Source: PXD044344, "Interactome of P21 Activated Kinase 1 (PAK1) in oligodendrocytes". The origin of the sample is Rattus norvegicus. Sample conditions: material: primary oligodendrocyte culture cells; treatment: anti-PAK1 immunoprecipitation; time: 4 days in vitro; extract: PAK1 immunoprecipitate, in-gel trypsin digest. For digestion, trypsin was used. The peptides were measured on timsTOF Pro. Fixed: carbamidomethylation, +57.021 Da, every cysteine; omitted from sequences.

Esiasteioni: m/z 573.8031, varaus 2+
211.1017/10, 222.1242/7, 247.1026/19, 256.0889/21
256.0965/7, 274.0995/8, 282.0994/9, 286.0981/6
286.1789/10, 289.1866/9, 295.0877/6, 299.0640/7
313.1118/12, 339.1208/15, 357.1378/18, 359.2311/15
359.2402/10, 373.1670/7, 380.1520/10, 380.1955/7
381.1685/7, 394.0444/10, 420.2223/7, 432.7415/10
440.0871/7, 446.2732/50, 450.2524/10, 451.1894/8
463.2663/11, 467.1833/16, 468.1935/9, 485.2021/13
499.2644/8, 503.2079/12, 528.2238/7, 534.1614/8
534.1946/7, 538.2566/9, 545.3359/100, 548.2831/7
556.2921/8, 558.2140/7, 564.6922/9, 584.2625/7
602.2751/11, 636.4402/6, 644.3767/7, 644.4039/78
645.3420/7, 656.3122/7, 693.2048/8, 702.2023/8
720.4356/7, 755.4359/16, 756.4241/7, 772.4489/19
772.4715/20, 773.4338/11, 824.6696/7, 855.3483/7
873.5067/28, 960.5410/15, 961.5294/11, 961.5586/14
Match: unidentified
Observed mass: 1145.592 Da